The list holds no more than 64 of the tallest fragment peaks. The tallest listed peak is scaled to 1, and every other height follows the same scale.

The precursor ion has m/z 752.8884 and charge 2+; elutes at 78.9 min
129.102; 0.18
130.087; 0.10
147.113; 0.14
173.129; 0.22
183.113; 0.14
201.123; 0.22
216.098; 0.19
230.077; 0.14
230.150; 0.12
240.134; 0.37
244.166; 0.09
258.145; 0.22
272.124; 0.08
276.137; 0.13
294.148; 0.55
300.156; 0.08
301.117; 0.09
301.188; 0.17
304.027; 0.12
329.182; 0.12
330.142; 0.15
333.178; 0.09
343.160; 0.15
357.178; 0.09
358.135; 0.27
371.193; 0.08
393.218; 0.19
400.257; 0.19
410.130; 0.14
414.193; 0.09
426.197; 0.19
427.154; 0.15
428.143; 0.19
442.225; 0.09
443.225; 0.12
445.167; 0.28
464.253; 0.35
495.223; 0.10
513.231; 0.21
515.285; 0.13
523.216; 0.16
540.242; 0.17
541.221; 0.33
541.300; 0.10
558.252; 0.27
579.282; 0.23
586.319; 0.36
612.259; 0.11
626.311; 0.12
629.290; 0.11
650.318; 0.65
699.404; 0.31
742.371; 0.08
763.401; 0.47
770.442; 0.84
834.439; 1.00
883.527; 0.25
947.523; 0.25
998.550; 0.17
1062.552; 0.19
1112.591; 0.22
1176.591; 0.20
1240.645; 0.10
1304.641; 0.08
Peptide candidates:
#1 ISGANDIAIADAVM[Oxidation]K - very strong, 99%
PTMs: oxidation on M14
Chemical formula: C63H109N17O23S
Error: +1.3 ppm
Bonds covered: 13 of 14
Protein: Acriflavine resistance protein (HCBAA847_0630, A0AAI8QGE3)
Residues: 279-293
Organism: Helicobacter cinaedi
Neutral mass: 1503.762 Da
Stretches of unproven order: I1-S2
Marked peaks: 147.11 is y1 +K; 294.15 is y2 +M[Oxidation]; 393.22 is y3 +V; 464.25 is y4 +A; 579.28 is y5 +D; 650.32 is y6 +A; 763.40 is y7 +I; 834.44 is y8 +A; 947.52 is y9 +I; 1062.55 is y10 +D; 1176.59 is y11 +N; 1304.64 is y13 +GA; 201.12 is b2 +IS; 258.15 is b3 +G; 329.18 is b4 +A; 443.23 is b5 +N; 558.25 is b6 +D; 742.37 is b8 +IA; 129.10 is y1-H2O; 130.09 is y1-NH3; 276.14 is y2-H2O; 400.26 is y4-CH4SO; 515.29 is y5-CH4SO; 586.32 is y6-CH4SO; 699.40 is y7-CH4SO; 770.44 is y8-CH4SO; 883.53 is y9-CH4SO; 998.55 is y10-CH4SO; 1112.59 is y11-CH4SO; 1240.65 is y13-CH4SO; 183.11 is b2-H2O; 240.13 is b3-H2O; 426.20 is b5-NH3; 540.24 is b6-H2O; 541.22 is b6-NH3; 173.13 is a2; 230.15 is a3; 301.19 is a4; 216.10 is internal SGA; 230.08 is internal ND; 300.16 is internal DIA; 301.12 is internal AND; 330.14 is internal SGAN; 343.16 is internal NDI; 357.18 is internal ADAV; 358.14 is internal GAND; 371.19 is internal AIAD

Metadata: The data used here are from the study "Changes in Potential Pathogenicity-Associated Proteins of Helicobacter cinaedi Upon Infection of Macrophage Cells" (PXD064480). Sampled organism(s): Helicobacter cinaedi CCUG 18818 = ATCC BAA-847. Sample conditions: strain: ATCC BAA-847. The peptides come from proteins digested with trypsin. Acquired on Q Exactive HF.